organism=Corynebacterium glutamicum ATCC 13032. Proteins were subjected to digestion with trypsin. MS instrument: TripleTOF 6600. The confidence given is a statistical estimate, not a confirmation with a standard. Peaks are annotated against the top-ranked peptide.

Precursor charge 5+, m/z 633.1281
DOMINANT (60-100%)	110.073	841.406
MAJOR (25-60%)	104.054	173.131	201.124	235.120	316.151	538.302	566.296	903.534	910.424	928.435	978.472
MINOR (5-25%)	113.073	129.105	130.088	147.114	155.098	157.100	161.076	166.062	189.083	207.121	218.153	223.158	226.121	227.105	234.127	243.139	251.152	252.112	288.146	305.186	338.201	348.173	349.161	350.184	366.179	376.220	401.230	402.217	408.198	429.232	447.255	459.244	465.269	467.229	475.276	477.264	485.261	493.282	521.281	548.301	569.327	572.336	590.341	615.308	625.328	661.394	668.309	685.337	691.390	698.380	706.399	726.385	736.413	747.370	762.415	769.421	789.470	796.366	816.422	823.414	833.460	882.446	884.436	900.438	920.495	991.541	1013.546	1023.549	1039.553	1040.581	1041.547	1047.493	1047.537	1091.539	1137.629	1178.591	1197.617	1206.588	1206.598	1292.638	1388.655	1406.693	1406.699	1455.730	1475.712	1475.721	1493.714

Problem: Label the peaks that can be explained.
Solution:
ion	m/z
y1 +K	147.114
y2 +A	218.153
y3 +S	305.186
y4 +A	376.220
y5 +A	447.255
y6 +T	548.301
y7 +L	661.394
y8 +K	789.470
y9 +N	903.534
y10 +H	1040.581
y11 +P	1137.629
y11^2	569.327
b2 +SL	201.124
b3 +D	316.151
b4 +L	429.232
b5 +H	566.296
b12	1406.693
b13 +S	1493.714
b13^2	747.370
y1-NH3	130.088
y10-NH3	1023.549
b12-H2O	1388.655
b13-H2O	1475.712
a2	173.131
a5	538.302
int. PHN	349.161
int. DLH	366.179
int. PHNKL	590.341
int. PHNKLT	691.390
imm. M	104.054
imm. H	110.073

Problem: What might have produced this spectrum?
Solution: SLDLHPERTIEDSIVGMMPHNKLTAASAK (secure, 99%)

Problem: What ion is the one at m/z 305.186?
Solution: It is y3 at m/z 305.186: the last 3 residues (SAK), charge 1+.

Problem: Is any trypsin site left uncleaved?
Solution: Cleavage was missed after R8 and K22, for a total of 2.

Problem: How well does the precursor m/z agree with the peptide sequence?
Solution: Theoretical m/z 633.1275; mass error +1.0 ppm.

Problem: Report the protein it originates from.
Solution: Large ribosomal subunit protein uL13 (rplM, Q8NST6), residues 92 to 120.